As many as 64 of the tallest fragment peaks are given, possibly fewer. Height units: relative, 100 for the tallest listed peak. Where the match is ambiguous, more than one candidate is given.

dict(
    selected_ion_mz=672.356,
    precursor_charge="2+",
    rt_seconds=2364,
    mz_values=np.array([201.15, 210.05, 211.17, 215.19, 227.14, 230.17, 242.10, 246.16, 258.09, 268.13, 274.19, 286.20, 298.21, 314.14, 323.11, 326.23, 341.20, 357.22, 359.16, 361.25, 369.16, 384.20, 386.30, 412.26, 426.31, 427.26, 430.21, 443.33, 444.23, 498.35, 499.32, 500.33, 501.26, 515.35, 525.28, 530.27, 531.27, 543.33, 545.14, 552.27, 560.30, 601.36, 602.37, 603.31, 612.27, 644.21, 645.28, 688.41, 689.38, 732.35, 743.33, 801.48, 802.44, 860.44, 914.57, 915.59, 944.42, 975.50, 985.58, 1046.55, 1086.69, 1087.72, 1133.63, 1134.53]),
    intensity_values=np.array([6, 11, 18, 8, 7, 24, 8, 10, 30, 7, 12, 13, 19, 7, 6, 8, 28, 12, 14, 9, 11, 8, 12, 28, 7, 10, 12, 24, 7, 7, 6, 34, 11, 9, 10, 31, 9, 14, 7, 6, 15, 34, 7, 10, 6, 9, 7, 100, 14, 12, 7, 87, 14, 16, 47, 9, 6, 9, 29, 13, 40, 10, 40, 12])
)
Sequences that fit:
1. AWTALLSASGPGGR (confidence 0.99)
PTMs: none
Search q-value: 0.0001
From protein: Protein FAM53B (FAM53B, Q14153)
Species: Homo sapiens
Annotated peaks:
688.41  y8
801.48  y9
914.57  y10
1086.69  y12
601.36  y7
530.27  y6
258.09  b2
985.58  y11
412.26  b4-H2O
341.20  b3-H2O
443.33  y5
230.17  a2
359.16  b3
802.44  y9 iso1
689.38  y8 iso1
543.33  b5
430.21  b4
386.30  y4
369.16  y4-NH3
525.28  b5-H2O
1087.72  y12 iso1
515.35  a5
915.59  y10 iso1
531.27  y6 iso1
215.19  y2-NH3
444.23  y5 iso1
743.33  b7
426.31  y5-NH3
602.37  y7 iso1

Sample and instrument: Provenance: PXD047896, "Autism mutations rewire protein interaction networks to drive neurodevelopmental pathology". The sample comes from Homo sapiens. Proteins were digested with trypsin. Ion dissociation was performed by HCD. MS2 resolution: low (0.5 m/z tolerance).